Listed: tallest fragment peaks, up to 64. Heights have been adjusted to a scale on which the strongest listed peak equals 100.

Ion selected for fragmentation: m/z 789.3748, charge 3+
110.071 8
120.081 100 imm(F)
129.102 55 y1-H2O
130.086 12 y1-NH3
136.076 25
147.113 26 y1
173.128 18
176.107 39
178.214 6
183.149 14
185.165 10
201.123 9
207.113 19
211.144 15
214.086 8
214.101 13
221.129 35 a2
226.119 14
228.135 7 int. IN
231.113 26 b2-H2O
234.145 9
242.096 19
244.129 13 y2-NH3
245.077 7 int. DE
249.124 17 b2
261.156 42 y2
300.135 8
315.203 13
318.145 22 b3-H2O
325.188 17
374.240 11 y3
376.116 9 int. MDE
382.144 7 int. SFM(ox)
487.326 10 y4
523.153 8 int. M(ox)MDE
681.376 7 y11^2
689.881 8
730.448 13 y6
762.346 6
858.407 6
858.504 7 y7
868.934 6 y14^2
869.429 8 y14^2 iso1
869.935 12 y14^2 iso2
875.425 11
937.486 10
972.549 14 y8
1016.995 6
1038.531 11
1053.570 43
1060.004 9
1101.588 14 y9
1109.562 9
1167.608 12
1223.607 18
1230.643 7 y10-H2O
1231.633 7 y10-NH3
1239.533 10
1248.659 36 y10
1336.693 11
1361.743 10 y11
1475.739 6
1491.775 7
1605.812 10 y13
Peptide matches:
1. FTSFM(ox)MDEIFENQKDLINK: high, 85%
2. FTSFMM(ox)DEIFENQKDLINK: very low, 15%
Precursor mass error: +2.3 ppm; Order not shown by the fragments: F1-T2, S3-M5, D7-E8, K14-D15

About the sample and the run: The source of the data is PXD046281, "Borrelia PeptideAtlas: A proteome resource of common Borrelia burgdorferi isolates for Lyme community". This sample is of Borreliella burgdorferi origin. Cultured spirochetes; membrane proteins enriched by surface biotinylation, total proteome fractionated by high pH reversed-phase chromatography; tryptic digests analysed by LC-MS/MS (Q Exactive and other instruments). Recorded for this sample: run type: fraction series; strain: B31-5A4; extract: total proteome, high pH reversed-phase fractionation; fraction: fraction 4.